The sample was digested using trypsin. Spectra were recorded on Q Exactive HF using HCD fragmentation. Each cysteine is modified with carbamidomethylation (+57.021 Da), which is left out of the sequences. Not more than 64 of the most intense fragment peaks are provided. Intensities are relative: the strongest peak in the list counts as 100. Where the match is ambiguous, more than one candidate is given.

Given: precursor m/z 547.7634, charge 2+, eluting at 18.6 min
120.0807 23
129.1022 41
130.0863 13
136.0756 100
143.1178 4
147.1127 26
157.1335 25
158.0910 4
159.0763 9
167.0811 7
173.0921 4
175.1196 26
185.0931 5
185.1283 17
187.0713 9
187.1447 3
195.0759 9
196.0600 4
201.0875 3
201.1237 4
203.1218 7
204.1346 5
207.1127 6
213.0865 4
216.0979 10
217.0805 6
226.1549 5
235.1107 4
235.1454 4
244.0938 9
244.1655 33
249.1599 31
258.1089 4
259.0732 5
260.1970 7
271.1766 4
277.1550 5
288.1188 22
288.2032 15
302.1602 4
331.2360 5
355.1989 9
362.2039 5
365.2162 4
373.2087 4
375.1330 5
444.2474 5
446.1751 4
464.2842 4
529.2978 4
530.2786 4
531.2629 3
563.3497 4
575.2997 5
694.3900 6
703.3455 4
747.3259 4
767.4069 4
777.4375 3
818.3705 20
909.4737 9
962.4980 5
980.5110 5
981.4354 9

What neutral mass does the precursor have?
Evaluating 2 × (m/z − 1.00728) gives 1093.512 Da.

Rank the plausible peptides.
LYDQMAEPK
Estimated probability: 99%

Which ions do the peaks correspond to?
immonium Y (136.0756), y1-H2O (129.1022), y2 (244.1655), a2 (249.1599), y1 (147.1127), y7 (818.3705), y1-NH3 (130.0863), y3-H2O (355.1989), y8 (981.4354), y2-H2O (226.1549), y4 (444.2474), DQM internal (375.1330), b2 (277.1550), y3 (373.2087), y6 (703.3455)

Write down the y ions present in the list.
y1, y2, y3, y4, y6, y7 and y8.

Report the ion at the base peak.
m/z 136.0756 is immonium Y: the immonium ion of tyrosine.

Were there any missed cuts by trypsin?
Missed sites: 0.